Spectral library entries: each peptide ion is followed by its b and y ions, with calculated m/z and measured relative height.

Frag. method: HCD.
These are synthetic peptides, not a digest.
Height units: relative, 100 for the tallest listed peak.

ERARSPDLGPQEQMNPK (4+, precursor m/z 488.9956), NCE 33
* [147.113,5] (y(1))
* [244.166,16] (y(2))
* [245.128,1] (y(4)^2)
* [309.157,1] (y(5)^2)
* [358.208,6] (y(3))
* [406.704,24] (b(7)^2)
* [463.246,7] (b(8)^2)
* [486.234,1] (y(8)^2)
* [488.911,1] (b(13)^3)
* [489.249,28] (y(4))
* [491.757,100] (b(9)^2)
* [540.283,4] (b(10)^2)
* [604.313,19] (b(11)^2)
* [617.308,8] (y(5))
* [668.834,7] (b(12)^2)
* [732.863,2] (b(13)^2)
* [746.350,10] (y(6))
* [812.401,1] (b(7))
* [834.412,1] (y(15)^2)
* [874.409,1] (y(7))

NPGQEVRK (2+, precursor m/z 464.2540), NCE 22
* [147.113,6] (y(1))
* [212.103,12] (b(2))
* [269.124,2] (b(3))
* [303.214,2] (y(2))
* [358.706,39] (y(6)^2)
* [391.201,7] (b(7)^2)
* [397.183,3] (b(4))
* [402.282,6] (y(3))
* [407.233,100] (y(7)^2)
* [526.226,3] (b(5))
* [531.325,9] (y(4))
* [625.294,2] (b(6))
* [659.383,12] (y(5))
* [716.405,19] (y(6))
* [781.395,4] (b(7))
* [813.458,4] (y(7))

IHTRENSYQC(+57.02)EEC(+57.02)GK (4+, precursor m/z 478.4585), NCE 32
* [147.113,24] (y(1))
* [204.134,57] (y(2))
* [251.150,51] (b(2))
* [364.165,77] (y(3))
* [419.712,85] (b(7)^2)
* [473.542,38] (b(11)^3)
* [493.208,100] (y(4))
* [501.244,60] (b(8)^2)
* [565.273,71] (b(9)^2)
* [622.250,54] (y(5))
* [782.281,32] (y(6))
* [838.417,27] (b(7))
* [1001.480,12] (b(8))

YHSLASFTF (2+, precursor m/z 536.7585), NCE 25
* [166.086,100] (y(1))
* [267.134,73] (y(2))
* [301.130,16] (b(2))
* [330.161,1] (b(6)^2)
* [388.162,4] (b(3))
* [403.695,6] (b(7)^2)
* [414.202,4] (y(3))
* [454.219,23] (b(8)^2)
* [501.234,5] (y(4))
* [501.246,5] (b(4))
* [572.283,21] (b(5))
* [659.315,21] (b(6))
* [806.383,52] (b(7))
* [907.431,49] (b(8))

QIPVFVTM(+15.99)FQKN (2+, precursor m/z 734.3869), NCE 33
* [133.061,7] (y(1))
* [242.150,60] (b(2))
* [261.156,33] (y(2))
* [339.203,4] (b(3))
* [389.214,7] (y(3))
* [515.755,4] (y(8)^2)
* [536.283,14] (y(4))
* [613.816,46] (y(10)^2)
* [683.318,15] (y(5))
* [784.366,48] (y(6))
* [883.434,32] (y(7))
* [1030.503,76] (y(8))
* [1129.571,13] (y(9))
* [1226.624,100] (y(10))